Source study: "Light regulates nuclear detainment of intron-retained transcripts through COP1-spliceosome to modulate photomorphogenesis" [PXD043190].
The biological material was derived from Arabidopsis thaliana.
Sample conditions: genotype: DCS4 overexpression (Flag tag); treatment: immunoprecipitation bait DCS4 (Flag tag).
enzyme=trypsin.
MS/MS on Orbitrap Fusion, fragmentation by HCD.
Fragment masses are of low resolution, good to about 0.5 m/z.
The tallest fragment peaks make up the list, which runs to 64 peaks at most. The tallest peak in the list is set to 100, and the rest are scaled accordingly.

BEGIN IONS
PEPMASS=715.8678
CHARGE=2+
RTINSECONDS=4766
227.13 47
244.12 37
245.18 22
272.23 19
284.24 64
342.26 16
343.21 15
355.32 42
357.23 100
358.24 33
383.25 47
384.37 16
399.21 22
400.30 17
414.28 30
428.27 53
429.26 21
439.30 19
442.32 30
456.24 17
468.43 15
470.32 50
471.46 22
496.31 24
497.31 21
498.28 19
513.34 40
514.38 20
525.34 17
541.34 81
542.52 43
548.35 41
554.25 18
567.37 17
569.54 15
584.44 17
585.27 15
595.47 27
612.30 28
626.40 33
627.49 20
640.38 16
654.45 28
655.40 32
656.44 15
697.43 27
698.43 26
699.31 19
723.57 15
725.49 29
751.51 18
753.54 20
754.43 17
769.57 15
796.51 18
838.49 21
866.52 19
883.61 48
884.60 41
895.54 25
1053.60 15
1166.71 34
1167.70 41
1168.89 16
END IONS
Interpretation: IGWIALNDPEGVF
Confidence: 98%
PTMs: none
Error: -2.2 ppm
Intensity explained: 29%
Bond coverage: 6 of 12
Cleavage: one end was not made by the enzyme
Order not fixed by the main ion series: I1-W3, N7-D8, P9-G11, V12-F13
Peaks accounted for: b3+ 357.23, b5+ 541.34, b4+ 470.32, b8+ 883.61, y5+ 548.35, a5+ 513.34, b11+ 1166.71, b3+ isotope 358.24, a4+ 442.32, b6+ 654.45, b8-NH3+ 866.52, b7-NH3+ 751.51